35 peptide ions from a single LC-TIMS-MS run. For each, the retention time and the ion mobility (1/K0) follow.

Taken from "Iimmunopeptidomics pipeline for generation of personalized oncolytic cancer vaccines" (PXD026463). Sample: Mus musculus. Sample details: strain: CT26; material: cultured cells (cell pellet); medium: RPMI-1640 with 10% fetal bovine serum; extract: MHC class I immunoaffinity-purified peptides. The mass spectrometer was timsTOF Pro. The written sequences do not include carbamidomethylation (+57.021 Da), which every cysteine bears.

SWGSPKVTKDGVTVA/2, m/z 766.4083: 15.9 min, 1/K0 1.060
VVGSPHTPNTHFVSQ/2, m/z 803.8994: 16.0 min, 1/K0 1.068
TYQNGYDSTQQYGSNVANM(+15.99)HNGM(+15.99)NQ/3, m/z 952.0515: 13.6 min, 1/K0 1.016
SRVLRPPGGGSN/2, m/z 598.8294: 9.3 min, 1/K0 0.920
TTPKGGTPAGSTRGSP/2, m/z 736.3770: 3.5 min, 1/K0 1.013
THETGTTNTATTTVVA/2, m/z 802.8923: 12.1 min, 1/K0 1.070
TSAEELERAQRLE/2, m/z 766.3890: 14.0 min, 1/K0 1.076
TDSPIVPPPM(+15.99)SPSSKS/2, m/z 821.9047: 15.0 min, 1/K0 1.064
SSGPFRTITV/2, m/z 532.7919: 19.5 min, 1/K0 0.864
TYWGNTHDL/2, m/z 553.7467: 16.5 min, 1/K0 0.893
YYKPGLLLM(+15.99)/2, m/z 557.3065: 20.5 min, 1/K0 0.911
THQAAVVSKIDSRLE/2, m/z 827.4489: 13.2 min, 1/K0 1.176
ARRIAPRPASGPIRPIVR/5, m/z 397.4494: 10.7 min, 1/K0 0.813
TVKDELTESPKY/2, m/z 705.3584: 13.7 min, 1/K0 1.016
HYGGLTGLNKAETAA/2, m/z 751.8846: 13.6 min, 1/K0 1.048
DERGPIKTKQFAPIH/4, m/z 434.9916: 14.7 min, 1/K0 0.809
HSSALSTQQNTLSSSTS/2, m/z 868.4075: 12.2 min, 1/K0 1.115
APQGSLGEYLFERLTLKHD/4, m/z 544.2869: 25.1 min, 1/K0 0.829
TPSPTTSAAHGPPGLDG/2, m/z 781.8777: 14.6 min, 1/K0 1.021
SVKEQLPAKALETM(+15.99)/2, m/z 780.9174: 14.2 min, 1/K0 1.071
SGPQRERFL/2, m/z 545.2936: 11.1 min, 1/K0 0.904
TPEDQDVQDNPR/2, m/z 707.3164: 10.0 min, 1/K0 1.023
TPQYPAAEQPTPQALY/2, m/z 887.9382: 21.9 min, 1/K0 1.112
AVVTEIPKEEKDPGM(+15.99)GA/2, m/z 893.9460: 15.9 min, 1/K0 1.145
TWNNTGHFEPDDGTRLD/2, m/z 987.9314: 17.0 min, 1/K0 1.190
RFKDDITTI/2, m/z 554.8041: 15.2 min, 1/K0 0.919
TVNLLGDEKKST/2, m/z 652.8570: 12.4 min, 1/K0 1.015
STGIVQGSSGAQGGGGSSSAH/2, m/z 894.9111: 10.0 min, 1/K0 1.103
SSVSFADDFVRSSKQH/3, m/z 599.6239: 15.9 min, 1/K0 0.876
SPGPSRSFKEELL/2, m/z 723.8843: 16.4 min, 1/K0 1.000
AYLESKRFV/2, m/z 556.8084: 13.9 min, 1/K0 0.929
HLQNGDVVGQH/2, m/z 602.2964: 9.2 min, 1/K0 0.940
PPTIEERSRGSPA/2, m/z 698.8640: 10.7 min, 1/K0 1.035
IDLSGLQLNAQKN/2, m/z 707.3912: 21.2 min, 1/K0 1.014
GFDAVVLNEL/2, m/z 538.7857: 24.9 min, 1/K0 0.901